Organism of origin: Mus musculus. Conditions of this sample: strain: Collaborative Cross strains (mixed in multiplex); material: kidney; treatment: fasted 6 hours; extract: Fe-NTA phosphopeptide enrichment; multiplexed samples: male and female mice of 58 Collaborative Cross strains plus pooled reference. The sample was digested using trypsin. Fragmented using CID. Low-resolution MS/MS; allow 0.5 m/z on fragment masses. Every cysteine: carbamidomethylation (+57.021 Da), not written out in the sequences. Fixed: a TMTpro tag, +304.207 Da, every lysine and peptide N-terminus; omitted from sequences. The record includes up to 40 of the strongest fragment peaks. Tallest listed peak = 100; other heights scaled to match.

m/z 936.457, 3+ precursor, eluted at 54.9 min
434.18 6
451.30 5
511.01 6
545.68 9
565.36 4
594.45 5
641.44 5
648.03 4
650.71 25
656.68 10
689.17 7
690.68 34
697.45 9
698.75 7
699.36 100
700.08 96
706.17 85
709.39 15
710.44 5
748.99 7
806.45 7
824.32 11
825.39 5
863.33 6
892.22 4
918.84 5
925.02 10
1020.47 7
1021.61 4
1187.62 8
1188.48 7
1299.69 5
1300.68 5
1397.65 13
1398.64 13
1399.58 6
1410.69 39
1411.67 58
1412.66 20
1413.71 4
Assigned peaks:
451.30,y1
565.36,y2
709.39,y4
824.32,y5
1020.47,y7
594.45,y8^2+
1300.68,y9
1397.65,y10
699.36,y10^2+
748.99,y11^2+
434.18,b1
863.33,b5
1410.69,b10
706.17,b10^2+
545.68,y8-H3PO4^2+
1299.69,y10-H3PO4
700.08,y11-H3PO4^2+
650.71,y9^2+ or y10-H3PO4^2+
710.44,y4 iso1
825.39,y5 iso1
1021.61,y7 iso1
1398.64,y10 iso1
Hits:
  EPACTYGNNVPLS(ph)PVDGSNK - 0.99
Elemental formula: C105[13C]14H190N27[15N]4O42PS
Explained intensity: 69%
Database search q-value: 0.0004
Taxon: Mus musculus
Precursor neutral mass: 2806.349 Da